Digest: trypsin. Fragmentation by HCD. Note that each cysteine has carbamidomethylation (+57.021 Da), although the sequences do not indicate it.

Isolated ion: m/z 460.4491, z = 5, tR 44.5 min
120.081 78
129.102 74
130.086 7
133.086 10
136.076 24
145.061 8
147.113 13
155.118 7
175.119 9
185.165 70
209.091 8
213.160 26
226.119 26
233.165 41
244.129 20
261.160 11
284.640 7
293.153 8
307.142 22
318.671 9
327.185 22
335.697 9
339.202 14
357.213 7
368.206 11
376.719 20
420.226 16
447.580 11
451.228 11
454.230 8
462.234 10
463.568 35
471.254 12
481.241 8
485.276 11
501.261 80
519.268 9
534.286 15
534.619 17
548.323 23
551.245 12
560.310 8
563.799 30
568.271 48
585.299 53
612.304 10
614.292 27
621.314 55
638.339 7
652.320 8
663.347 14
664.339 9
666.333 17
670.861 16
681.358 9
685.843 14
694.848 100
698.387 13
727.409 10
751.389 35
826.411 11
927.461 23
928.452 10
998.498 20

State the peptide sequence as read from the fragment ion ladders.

The precursor m/z of 460.4491 at charge 5+ translates to a neutral mass of 2297.209 Da.

y ladder, starting at 19.018 for water plus a proton, read from the C-terminus:
y1 147.113: +128.095 = K
y2 307.142: +160.029 = C(+57.02)
y3 420.226: +113.084 = L/I
y4 548.323: +128.097 = K
y5 663.347: +115.024 = D
y6 826.411: +163.064 = Y
y7 927.461: +101.050 = T
y8 998.498: +71.037 = A
Last y ion to whole peptide (MH+): 1299.72 = an unresolved gap

Reading from the N-terminal end, the b series starts at a proton (1.007):
b2 244.129: +243.122 = possibly D + K, or R + S
b3 357.213: +113.084 = L/I
b4 471.254: +114.041 = N
b5 585.299: +114.045 = N
b6 698.387: +113.088 = L/I

Given the precursor mass, the b ion at 698.387 and the y ion at 998.498 break bonds that are 602.34 apart: an unresolved gap

The steps fix {243.122}LNNL{602.34}ATYDKLCK, where a mass stands for residues that they leave open. Any L could be I.

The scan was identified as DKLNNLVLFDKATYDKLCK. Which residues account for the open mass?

The gap of 243.122 is DK, calculated 243.122.
The gap of 602.34 is VLFDK, calculated 602.343.
Peptide mass: 2297.209 Da (calculated).

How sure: 99%
Marked peaks: 147.113 y1 | 307.142 y2 | 420.226 y3 | 548.323 y4 | 663.347 y5 | 826.411 y6 | 927.461 y7 | 998.498 y8 | 563.799 y9²⁺ | 621.314 y10²⁺ | 694.848 y11²⁺ | 463.568 y11³⁺ | 751.389 y12²⁺ | 501.261 y12³⁺ | 534.286 y13³⁺ | 244.129 b2 | 357.213 b3 | 471.254 b4 | 585.299 b5 | 293.153 b5²⁺ | 698.387 b6 | 129.102 y1-H2O | 130.086 y1-NH3 | 612.304 y10-H2O²⁺ | 685.843 y11-H2O²⁺ | 226.119 b2-H2O | 339.202 b3-H2O | 454.230 b4-NH3 | 568.271 b5-NH3 | 284.640 b5-NH3²⁺ | 681.358 b6-NH3 | 185.165 internal LV-CO | 213.160 internal LV | 233.165 internal LF-CO | 261.160 internal LF | 462.234 internal FDKA | 120.081 Imm-F | 136.076 Imm-Y | 534.619 y13³⁺ iso1